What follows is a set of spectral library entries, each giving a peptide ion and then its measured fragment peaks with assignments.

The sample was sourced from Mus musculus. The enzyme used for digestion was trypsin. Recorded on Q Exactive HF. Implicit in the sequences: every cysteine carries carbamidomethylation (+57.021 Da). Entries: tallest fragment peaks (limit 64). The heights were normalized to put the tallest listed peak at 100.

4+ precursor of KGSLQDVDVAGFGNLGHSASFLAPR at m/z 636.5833
101.071 11 imm Q
102.055 12
110.072 10 imm H
111.506 9
119.569 8
120.081 100 imm F
129.102 14
130.086 11
136.075 15
147.113 15
157.097 10
158.045 9
177.102 14 internal GF-CO
187.107 16
199.765 9
200.139 10
205.098 11 internal GF
214.155 9
272.172 9 y2
277.915 9
331.276 8
343.207 13 y3
456.293 9 y4
507.266 9 b10²⁺
622.309 11
629.325 25 b6
655.342 10 y13-NH3²⁺
663.849 60 y13²⁺
690.392 16 y6
709.351 16
737.379 13 y14²⁺
765.896 80 y15²⁺
801.407 41 y16²⁺
843.421 94 b8
848.462 27 y8
908.456 12 y18²⁺
942.484 15 b9
1042.541 35 y10
Estimated probability: 99%

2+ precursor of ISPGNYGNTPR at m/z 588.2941
114.860 11
129.102 36
147.113 14
147.934 11
155.081 15 internal PG
159.076 14
173.128 15 a2
175.119 11 y1
201.123 14 b2
215.103 48
215.115 19
319.161 14
443.719 16
479.724 12 y9-NH3²⁺
488.235 100 y9²⁺
505.221 11
544.282 41 y5
707.346 15 y6
718.371 13
821.388 14 y7
878.414 28 y8
903.448 12
975.463 50 y9
Estimated probability: 99%

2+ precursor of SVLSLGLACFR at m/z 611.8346
114.092 1
120.081 1 imm F
133.086 4
136.076 12
159.076 2
159.113 77 a2
167.055 1
167.375 1
171.113 1 internal LG
173.129 12 internal LS-CO
175.119 9 y1
183.113 3 internal LS-H2O
185.165 1
187.108 77 b2
201.123 16 internal LS
239.094 4
255.170 6
258.145 3 internal SLG
270.144 3
282.181 5 b3-H2O
285.009 1
293.113 2
296.197 4
299.062 2
300.061 1
300.191 14 b3
305.161 4 y2-NH3
322.187 5 y2
341.217 1
351.202 6
353.219 3
355.070 9
356.070 10
357.067 8
368.254 1
369.213 20 b4-H2O
371.229 1 internal LSLG
387.224 9 b4
408.224 3
418.725 2 y7²⁺
464.286 3
465.192 6 y3-NH3
482.217 11 y3
482.298 1 b5-H2O
500.354 2
521.307 1
536.228 2 y4-NH3
539.317 1 b6-H2O
553.255 29 y4
629.397 2
666.338 17 y5
706.333 1 y6-NH3
723.360 100 y6
742.483 2
743.483 5
836.444 37 y7
872.527 4
905.465 1 y8-H2O
923.476 62 y8
933.456 1
1018.548 3 y9-H2O
1035.587 2
1036.440 2
1036.560 33 y9
Estimated probability: 99%